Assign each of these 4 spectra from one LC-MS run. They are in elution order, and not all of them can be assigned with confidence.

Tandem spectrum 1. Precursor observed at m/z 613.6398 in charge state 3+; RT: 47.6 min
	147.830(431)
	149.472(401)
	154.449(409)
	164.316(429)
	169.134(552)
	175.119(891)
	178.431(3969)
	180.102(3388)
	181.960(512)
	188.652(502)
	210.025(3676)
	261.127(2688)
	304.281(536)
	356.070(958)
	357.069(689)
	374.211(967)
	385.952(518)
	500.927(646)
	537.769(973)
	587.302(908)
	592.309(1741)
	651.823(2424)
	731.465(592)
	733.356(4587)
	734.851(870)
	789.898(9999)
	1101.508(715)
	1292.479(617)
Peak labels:
mz,ion
175.119,y1 +R
537.769,y10^2
587.302,y11^2 +V
651.823,y12^2 +E
733.356,y13^2 +Y
789.898,y14^2 +I
261.127,b2 +LM[+15.9949]
374.211,b3 +I
592.309,p-CH4SO^3
Peptide candidates: {"LM[+15.9949]IYEVSN[+0.9840]RPSGVSNR": "low, 45%", "LM[+15.9949]IYEVSNRPSGVSN[+0.9840]R": "low, 40%", "something unlisted": "very low, 15%"}

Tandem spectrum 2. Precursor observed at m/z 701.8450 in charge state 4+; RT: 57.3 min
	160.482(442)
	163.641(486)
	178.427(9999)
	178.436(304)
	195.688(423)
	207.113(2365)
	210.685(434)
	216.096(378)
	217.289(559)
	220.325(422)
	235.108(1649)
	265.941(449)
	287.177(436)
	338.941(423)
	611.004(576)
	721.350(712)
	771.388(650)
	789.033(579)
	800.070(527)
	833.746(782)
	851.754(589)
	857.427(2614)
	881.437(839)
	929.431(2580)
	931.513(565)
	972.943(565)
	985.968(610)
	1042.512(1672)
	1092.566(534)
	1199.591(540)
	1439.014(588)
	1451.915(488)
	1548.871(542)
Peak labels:
mz,ion
771.388,y6
929.431,y16^2
985.968,y17^2 +L
1042.512,y18^2 +L
1199.591,y21^2 +SQV
800.070,y21^3
833.746,y22^3 +T
857.427,y23^3 +A
235.108,b2 +YA
721.350,b7
207.113,a2
216.096,internal SQ
Peptide candidates: {"YAATSQVLLPS[+27.9949]KDVMQGTDEHVVC[+57.0215]K": "very low, 20%", "YAATSQVLLPSKDVMQGT[+27.9949]DEHVVC[+57.0215]K": "very low, 10%", "something unlisted": "medium, 70%"}

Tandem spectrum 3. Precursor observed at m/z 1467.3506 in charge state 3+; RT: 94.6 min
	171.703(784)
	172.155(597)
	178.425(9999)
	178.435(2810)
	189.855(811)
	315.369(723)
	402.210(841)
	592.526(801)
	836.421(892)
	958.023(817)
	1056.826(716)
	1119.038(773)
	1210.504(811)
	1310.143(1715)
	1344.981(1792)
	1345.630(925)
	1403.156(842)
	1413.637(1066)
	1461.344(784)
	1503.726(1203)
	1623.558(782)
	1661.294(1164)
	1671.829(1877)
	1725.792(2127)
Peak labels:
mz,ion
1671.829,y15
836.421,y15^2
1310.143,y23^2
1503.726,y27^2
1725.792,y30^2 +EWE
1413.637,b25^2
1461.344,p-H2O^3
Peptide candidates: {"GFYPSDIAVEWESN[+0.9840]GQPENNYKTTPPVLDSDGSFFLYSK": "low, 40%", "GFYPSDIAVEWESNGQPENNYKTTPPVLDSDGSFFLYSK with an M+1 precursor": "very low, 15%", "something unlisted": "low, 45%"}

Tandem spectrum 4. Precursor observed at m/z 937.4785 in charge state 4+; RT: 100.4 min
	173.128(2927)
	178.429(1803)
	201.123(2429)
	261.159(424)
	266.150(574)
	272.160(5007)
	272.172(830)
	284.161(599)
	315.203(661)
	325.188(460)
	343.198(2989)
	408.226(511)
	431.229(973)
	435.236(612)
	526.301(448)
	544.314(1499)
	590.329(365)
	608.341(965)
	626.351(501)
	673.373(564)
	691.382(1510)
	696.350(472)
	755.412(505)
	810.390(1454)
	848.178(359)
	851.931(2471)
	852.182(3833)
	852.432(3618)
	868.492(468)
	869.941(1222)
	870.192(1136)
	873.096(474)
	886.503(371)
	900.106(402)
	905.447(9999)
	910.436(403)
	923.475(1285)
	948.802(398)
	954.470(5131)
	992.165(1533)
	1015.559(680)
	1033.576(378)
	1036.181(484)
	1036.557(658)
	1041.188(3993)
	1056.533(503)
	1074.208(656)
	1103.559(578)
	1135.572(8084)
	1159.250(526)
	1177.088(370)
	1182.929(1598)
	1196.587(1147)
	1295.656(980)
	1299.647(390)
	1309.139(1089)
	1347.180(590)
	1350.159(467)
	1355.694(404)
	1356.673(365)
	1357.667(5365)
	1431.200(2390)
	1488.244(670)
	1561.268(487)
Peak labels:
mz,ion
272.172,y2 +PR
435.236,y3 +Y
696.350,y5 +NF
810.390,y6 +N
923.475,y7 +L
1036.557,y8 +L
1196.587,y9 +C[+57.0215]
1295.656,y10 +V
1309.139,y23^2
873.096,y23^3
1357.667,y24^2 +P
905.447,y24^3
1431.200,y25^2 +F
954.470,y25^3
992.165,y26^3 +I
1561.268,y27^2 +F
1041.188,y27^3
1074.208,y28^3 +V
1135.572,y30^3 +PS
1159.250,y31^3 +A
1182.929,y32^3 +A
201.123,b2 +TV
272.160,b3 +A
343.198,b4 +A
626.351,b7 +PSV
886.503,b9 +FI
1033.576,b10 +F
1177.088,b23^2
325.188,b4-H2O
608.341,b7-H2O
755.412,b8-H2O
868.492,b9-H2O
1015.559,b10-H2O
173.128,a2
315.203,a4
261.159,internal FI
266.150,internal PSV-H2O
284.161,internal PSV
408.226,internal FIF
431.229,internal PSVF
544.314,internal PSVFI
691.382,internal PSVFIF
Peptide candidates: {"TVAAPSVFIFPPSDEQLKSGTASVVC[+57.0215]LLNNFYPR and a sodium ion in place of a proton (+21.982 Da), position not fixed by the fragments": "fairly high, 90%"}

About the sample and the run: The sample analysed here came from Homo sapiens. The sample: material: synovial fluid, immunoprecipitated; clinical group: rheumatoid arthritis. For digestion, trypsin was used. Instrument: Orbitrap Fusion Lumos (fragmentation by HCD).